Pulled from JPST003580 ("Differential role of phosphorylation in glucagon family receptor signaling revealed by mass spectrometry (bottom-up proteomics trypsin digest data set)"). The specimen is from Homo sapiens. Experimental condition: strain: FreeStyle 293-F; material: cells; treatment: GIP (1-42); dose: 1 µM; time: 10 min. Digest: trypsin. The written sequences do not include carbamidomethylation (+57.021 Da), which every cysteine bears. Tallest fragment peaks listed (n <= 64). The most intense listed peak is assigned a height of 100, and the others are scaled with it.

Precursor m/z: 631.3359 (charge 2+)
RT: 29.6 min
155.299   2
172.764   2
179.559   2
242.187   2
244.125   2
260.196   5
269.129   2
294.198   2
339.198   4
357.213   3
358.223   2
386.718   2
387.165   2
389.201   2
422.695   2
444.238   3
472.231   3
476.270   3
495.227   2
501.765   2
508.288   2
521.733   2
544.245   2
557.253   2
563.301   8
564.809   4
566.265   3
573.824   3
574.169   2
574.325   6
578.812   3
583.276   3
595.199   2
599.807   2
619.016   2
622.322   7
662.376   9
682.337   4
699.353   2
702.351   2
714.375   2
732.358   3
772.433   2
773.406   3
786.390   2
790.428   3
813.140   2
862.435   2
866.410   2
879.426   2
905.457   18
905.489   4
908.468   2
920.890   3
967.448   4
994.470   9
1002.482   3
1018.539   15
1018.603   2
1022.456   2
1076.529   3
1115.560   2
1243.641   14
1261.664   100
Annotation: 260.196 y2 +IK | 476.270 y4 +SE | 563.301 y5 +S | 662.376 y6 +V | 790.428 y7 +Q | 905.457 y8 +D | 1018.539 y9 +L | 573.824 y10++ +K | 244.125 b2 +DK | 357.213 b3 +L | 472.231 b4 +D | 786.390 b7 +QVS | 1002.482 b9 +SE | 1115.560 b10 +I | 242.187 y2-H2O | 773.406 y7-NH3 | 386.718 y7-H2O++ | 564.809 y10-H2O++ | 339.198 b3-H2O | 583.276 b5-NH3 | 682.337 b6-NH3 | 622.322 parent-H2O++ | 1261.664 parent
Rank 1: DKLDQVSSEIK 99%
Chemical formula: C53H92N14O21 | Intensity explained: 65% | Cleavages seen: 9 of 10 | Protein match: Very-long-chain 3-oxoacyl-CoA reductase (HSD17B12, Q53GQ0) | Residues: 85-95 | Organism: Homo sapiens | Measured neutral mass: 1260.657 Da | Order not fixed by the main ion series: S8-E9